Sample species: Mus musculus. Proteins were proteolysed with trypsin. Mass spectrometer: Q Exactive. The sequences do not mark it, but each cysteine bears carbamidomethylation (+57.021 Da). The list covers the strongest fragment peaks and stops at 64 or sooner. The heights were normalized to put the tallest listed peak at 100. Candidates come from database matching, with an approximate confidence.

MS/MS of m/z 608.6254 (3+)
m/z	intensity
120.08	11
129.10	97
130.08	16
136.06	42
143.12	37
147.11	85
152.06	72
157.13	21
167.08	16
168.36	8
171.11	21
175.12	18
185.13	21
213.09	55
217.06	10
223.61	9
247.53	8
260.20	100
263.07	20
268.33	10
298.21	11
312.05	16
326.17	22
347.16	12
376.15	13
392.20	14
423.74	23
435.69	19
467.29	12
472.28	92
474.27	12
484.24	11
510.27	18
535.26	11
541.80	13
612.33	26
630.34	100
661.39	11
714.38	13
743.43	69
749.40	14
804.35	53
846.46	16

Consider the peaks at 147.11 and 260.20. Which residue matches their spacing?
The observed gap, 113.09, agrees with the residue mass of leucine or isoleucine (L/I), 113.08.

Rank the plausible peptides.
M[+15.9949]DIDRS[+79.9663]PGLLGTPDLK, probability 0.99

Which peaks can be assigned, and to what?
y1-H2O (129.10); int. GL-CO (143.12); y1 (147.11); int. GL (171.11); int. PD (213.09); y2 (260.20); b2 (263.07); int. PDL (326.17); b3 (376.15); b8-H3PO4²⁺ (435.69); y4 (472.28); y6-H2O (612.33); y6 (630.34); y7 (743.43)

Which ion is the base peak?
The ion y6 gives the peak at m/z 630.34; it corresponds to the last 6 residues (GTPDLK), charge 1+.